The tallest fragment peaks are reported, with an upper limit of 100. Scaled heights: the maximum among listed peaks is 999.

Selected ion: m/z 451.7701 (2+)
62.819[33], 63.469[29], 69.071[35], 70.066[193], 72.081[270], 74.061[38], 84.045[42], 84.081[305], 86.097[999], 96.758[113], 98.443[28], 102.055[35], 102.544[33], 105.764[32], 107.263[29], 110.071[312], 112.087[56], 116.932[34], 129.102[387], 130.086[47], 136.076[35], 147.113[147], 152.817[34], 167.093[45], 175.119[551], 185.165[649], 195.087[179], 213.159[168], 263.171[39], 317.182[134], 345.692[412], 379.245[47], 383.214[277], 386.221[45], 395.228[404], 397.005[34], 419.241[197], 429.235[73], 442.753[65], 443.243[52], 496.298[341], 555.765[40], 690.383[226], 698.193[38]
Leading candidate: IVGHLAHR [almost certain]
Modified residues: none
Calculated monoisotopic mass: 901.5246 Da
Precursor mass error: +1.1 ppm
Cleavages seen: 6 of 7
Neutral mass: 901.526 Da
Order taken from the database: A6-H7
Interpreted peaks:
72.081  imm. V
86.097  imm. L/I
110.071  imm. H
112.087  imm. R-NH3
167.093  GH-CO internal
175.119  y1
185.165  a2
195.087  GH internal
213.159  b2
317.182  y5(2+)
345.692  y6(2+)
383.214  y3
395.228  y7(2+)
496.298  y4
690.383  y6

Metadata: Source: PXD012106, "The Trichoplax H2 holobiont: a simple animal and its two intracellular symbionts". Sample origin: Trichoplax sp. H2. Digestion of the proteins employed trypsin. Fragmentation was carried out by HCD, with Q Exactive as the instrument.